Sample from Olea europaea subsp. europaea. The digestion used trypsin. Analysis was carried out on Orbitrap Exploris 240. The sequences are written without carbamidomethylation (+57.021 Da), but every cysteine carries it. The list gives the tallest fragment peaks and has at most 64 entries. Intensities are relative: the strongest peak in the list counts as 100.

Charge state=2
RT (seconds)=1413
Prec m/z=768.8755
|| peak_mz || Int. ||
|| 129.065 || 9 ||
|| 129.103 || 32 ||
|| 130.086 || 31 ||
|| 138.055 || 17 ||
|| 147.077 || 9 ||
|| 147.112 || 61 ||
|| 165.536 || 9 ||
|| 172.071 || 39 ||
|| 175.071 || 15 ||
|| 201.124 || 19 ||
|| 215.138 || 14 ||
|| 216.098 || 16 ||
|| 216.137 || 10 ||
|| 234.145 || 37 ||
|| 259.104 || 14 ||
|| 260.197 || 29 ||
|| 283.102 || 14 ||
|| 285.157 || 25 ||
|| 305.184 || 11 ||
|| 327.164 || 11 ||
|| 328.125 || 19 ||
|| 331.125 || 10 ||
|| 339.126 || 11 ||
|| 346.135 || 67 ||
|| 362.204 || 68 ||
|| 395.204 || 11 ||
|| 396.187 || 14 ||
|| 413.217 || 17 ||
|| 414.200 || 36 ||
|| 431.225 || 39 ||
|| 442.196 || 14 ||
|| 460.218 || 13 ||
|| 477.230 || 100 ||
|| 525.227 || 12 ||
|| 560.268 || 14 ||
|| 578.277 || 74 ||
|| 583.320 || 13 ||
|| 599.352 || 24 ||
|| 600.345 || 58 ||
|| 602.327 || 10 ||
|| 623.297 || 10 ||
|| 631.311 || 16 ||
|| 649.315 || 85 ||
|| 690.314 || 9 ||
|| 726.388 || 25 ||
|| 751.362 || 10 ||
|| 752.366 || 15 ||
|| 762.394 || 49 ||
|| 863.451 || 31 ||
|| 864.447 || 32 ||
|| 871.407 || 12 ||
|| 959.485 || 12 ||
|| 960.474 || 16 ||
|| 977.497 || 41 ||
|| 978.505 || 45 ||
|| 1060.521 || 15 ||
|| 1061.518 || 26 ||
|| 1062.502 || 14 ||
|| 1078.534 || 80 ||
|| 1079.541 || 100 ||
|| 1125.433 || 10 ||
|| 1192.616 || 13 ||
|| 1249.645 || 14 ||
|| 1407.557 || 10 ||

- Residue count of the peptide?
  16 residues in total.

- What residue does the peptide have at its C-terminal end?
  That is lysine (K).

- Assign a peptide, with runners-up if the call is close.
  SSNGLTNTLATDGASK (0.99)

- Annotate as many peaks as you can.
  147.112 = y1; 234.145 = y2; 305.184 = y3; 362.204 = y4; 477.230 = y5; 578.277 = y6; 649.315 = y7; 762.394 = y8; 863.451 = y9; 977.497 = y10; 1078.534 = y11; 175.071 = b2; 346.135 = b4; 560.268 = b6; 959.485 = b10; 1060.521 = b11; 129.103 = y1-H2O; 130.086 = y1-NH3; 216.137 = y2-H2O; 631.311 = y7-H2O; 960.474 = y10-NH3; 1061.518 = y11-NH3; 328.125 = b4-H2O; 442.196 = b5-NH3; 871.407 = b9-NH3; 147.077 = a2; 129.065 = int(GA); 172.071 = int(NG); 215.138 = int(LT); 216.098 = int(TN); 259.104 = int(SNG); 285.157 = int(NGL); 331.125 = int(DGAS); 864.447 = y9 13C; 978.505 = y10 13C; 1079.541 = y11 13C